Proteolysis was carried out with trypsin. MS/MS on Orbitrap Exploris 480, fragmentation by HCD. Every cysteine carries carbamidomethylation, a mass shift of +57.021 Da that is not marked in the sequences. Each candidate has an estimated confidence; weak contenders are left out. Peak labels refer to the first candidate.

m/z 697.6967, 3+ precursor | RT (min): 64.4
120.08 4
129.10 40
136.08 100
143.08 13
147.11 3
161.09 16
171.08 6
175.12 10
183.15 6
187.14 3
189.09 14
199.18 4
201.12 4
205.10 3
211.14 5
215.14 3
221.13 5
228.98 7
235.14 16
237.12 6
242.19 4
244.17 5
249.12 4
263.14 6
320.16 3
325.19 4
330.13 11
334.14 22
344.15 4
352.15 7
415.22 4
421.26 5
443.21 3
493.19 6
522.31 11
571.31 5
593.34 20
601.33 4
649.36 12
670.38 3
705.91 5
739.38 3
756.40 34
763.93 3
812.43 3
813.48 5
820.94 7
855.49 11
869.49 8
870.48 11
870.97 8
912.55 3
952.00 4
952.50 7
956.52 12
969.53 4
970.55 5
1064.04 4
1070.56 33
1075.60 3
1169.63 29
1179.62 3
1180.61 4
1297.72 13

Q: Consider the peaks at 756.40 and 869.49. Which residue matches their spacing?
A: The interval measures 113.09 and matches leucine or isoleucine (L/I), residue mass 113.08.

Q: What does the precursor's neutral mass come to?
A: Using (m/z − 1.00728) × 3, the mass is 2090.068 Da.

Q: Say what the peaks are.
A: imm F 120.08, imm Y 136.08, a2 161.09, b2-18 171.08, y1 175.12, b2 189.09, internal SL 201.12, internal TF-28 221.13, internal YV-28 235.14, internal IK 242.19, internal TF 249.12, internal YV 263.14, internal ATF 320.16, internal VDD 330.13, b3-18 334.14, internal DDI 344.15, b3 352.15, y3 421.26, internal VDDI 443.21, internal YVDD 493.19, y4 522.31, y5 593.34, y11^2 649.36, y12^2 705.91, y6-17 739.38, y6 756.40, y14^2 820.94, y7 869.49, y16^2 952.00, y16^2 isotope 952.50, y8 956.52, y9 1070.56, y10 1169.63, y11 1297.72

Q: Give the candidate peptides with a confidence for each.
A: STYVDDIKVNSLYATFVR
Match probability: 99%
Close rivals: n/a

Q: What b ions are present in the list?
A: b2 and b3.

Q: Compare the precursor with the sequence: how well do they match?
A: Error -0.1 ppm vs. calculated m/z 697.6967.